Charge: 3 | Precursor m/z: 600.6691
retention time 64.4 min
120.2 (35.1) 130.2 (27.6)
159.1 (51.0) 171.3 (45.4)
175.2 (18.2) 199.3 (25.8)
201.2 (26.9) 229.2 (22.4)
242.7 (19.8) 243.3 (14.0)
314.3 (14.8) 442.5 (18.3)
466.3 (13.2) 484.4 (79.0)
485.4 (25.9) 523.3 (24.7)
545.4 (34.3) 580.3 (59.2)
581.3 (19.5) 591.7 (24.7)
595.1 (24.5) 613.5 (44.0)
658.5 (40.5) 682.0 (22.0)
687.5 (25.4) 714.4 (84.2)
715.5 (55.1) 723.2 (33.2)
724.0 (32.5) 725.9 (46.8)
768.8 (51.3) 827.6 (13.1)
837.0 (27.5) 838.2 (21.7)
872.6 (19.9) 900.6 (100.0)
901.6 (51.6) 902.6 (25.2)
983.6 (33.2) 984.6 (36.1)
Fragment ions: 120.2 -> immonium F; 159.1 -> immonium W; 175.2 -> y1; 242.7 -> y4^2; 466.3 -> y4-18; 484.4 -> y4; 485.4 -> y4+i; 545.4 -> b4; 613.5 -> y5; 658.5 -> b5; 687.5 -> a6; 714.4 -> y6; 900.6 -> y7 or b8
Rank 1: RQLFIGGQWTEPVLR
Estimated probability: 0.99
Modifications: none | Chemical formula: C83H130N24O21 | Theoretical neutral mass: 1798.9842 Da | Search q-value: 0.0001 | Source protein: Aminoaldehyde dehydrogenase ALDH10A9, peroxisomal (ALDH10A9, Q9STS1) | Residues whose order the peaks leave open: R1-F4, G6-W9, P12-L14

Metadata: Species sampled: Arabidopsis thaliana. Affinity purification-mass spectrometry was used to identify proteins interacting with the Arabidopsis histone H3K4 methyltransferase SDG2 and the COMPASS-like subunit S2Lb. Immunoprecipitates from myc-SDG2 and S2Lb-GFP expressing seedlings were compared with wild-type seedling controls across biological replicates. Recorded for this sample: material: seedlings; time: 10 days old. The digest was prepared with trypsin. Data acquired on Orbitrap Fusion. Fragment masses are of low resolution, good to about 0.5 m/z.